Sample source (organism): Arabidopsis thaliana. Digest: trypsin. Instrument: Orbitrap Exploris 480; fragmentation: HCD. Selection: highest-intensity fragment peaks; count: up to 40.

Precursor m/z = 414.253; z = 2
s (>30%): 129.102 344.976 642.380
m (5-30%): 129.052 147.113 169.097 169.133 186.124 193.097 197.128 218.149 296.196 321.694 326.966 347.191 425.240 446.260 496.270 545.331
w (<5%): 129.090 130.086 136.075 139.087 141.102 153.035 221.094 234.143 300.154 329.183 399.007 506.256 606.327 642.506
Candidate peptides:
  GKPVVEAK, near certain, 99%
Molecular formula: C37H66N10O11
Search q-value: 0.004
Neutral mass: 826.491 Da
What each peak is: y1 (147.113) | y2 (218.149) | y3 (347.191) | y4 (446.260) | y5 (545.331) | y6 (642.380) | y6++ (321.694) | b2 (186.124) | y1-H2O (129.102) | y1-NH3 (130.086) | y3-H2O (329.183) | b2-NH3 (169.097) | internal PVV (296.196) | internal VEA (300.154) | internal PVVE (425.240)